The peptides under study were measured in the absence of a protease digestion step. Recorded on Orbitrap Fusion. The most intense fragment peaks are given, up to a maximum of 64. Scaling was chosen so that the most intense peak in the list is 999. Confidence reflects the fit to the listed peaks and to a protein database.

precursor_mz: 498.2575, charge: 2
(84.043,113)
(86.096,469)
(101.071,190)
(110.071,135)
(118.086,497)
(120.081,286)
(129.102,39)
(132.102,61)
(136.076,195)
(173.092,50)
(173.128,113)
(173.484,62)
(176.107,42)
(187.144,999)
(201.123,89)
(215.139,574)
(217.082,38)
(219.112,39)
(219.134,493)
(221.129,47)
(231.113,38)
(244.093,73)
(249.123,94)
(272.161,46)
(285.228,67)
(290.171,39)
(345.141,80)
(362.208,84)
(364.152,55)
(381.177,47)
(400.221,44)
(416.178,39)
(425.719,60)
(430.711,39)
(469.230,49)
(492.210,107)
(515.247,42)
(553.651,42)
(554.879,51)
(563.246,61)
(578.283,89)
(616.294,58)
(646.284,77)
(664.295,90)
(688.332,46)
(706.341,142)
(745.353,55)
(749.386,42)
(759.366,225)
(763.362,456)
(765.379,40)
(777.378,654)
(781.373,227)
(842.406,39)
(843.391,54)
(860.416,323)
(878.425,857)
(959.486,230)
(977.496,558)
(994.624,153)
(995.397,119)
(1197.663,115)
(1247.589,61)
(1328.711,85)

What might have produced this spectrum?
TLFTDQATV, probability 99%

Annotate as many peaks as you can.
a2: 187.14
b8: 878.43
b7: 777.38
b2: 215.14
y1: 118.09
y2: 219.13
immonium L/I: 86.10
y7-H2O: 763.36
b8-H2O: 860.42
immonium F: 120.08
y7: 781.37
b7-H2O: 759.37
immonium Q: 101.07
b6: 706.34
immonium Q-NH3: 84.04
internal FTDQ: 492.21
internal FT: 249.12
y2-H2O: 201.12
b5: 578.28
b3: 362.21
internal TDQ: 345.14
internal DQ: 244.09
y6-H2O: 616.29
internal FTD: 364.15
internal AT: 173.09
internal FT-CO: 221.13
y3-H2O: 272.16
b6-H2O: 688.33
y4-H2O: 400.22
y5-H2O: 515.25
a7: 749.39
y3: 290.17
internal TDQA: 416.18
internal TD: 217.08
internal FT-H2O: 231.11

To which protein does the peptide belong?
1-acyl-sn-glycerol-3-phosphate acyltransferase gamma (AGPAT3, Q9NRZ7), residues 74 to 82.

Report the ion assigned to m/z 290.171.
m/z 290.171 corresponds to y3, i.e. the last 3 residues (ATV), charge 1+.

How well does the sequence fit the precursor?
The calculated m/z equals 498.2558; accordingly, the error equals +3.3 ppm.

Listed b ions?
b2, b3, b5, b6, b7 and b8.